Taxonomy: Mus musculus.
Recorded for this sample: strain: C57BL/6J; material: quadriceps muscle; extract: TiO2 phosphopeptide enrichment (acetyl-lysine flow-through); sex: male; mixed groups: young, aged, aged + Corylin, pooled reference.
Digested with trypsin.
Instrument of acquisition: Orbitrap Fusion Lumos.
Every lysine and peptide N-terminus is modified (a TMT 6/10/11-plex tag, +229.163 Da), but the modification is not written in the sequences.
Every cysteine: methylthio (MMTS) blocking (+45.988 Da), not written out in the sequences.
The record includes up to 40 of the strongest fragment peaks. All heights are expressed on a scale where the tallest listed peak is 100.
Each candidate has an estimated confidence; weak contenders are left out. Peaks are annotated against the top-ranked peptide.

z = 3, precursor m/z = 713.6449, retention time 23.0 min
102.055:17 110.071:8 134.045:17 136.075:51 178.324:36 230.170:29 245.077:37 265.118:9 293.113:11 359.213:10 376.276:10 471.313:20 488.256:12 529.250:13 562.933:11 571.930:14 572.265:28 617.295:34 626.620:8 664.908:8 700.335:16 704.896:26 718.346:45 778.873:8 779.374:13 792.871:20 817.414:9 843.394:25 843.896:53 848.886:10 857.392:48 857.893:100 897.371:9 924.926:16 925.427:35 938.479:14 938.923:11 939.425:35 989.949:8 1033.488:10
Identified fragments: 102.06 is immonium E, 110.07 is immonium H, 134.05 is y1, 136.08 is immonium Y, 230.17 is cleaved tag, 245.08 is y2-H2O, 359.21 is b1, 488.26 is b2, 617.30 is b3, 700.34 is b4-H2O, 718.35 is b4, 792.87 is b11^2, 817.41 is b5, 848.89 is b12-NH3^2, 857.39 is b12^2, 938.92 is b13^2, 1033.49 is b7
Call: EEETVSEHREEEYED
Posterior probability: 99%
Alternatives: none close
Mods: only the fixed ones
Theoretical neutral mass: 2137.9127 Da
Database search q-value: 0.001
Taxon: Mus musculus
Peptide ends: one end was not made by the enzyme